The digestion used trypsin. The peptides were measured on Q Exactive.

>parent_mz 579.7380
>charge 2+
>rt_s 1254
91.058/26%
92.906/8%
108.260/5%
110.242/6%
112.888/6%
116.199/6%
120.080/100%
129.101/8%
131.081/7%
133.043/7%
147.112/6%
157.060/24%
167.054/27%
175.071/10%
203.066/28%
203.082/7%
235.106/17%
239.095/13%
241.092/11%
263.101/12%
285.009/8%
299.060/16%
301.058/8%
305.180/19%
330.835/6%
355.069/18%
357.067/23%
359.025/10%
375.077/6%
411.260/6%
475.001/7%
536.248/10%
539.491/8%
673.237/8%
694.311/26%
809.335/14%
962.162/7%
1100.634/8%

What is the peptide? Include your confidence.
SDFDSAC(+57.02)ASAK
Reliability: 99%

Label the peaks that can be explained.
120.080 imm F; 203.066 b2; 694.311 y7; 305.180 y3; 809.335 y8; 175.071 a2; 536.248 y5; 129.101 y1-H2O; 133.043 imm C(cam); 147.112 y1

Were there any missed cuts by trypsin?
Zero missed sites.

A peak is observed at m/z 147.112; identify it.
The annotation at m/z 147.112 is y1, which stands for the last residue (K), charge 1+.

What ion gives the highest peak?
Peak m/z 120.080 -> imm F: the immonium ion of phenylalanine.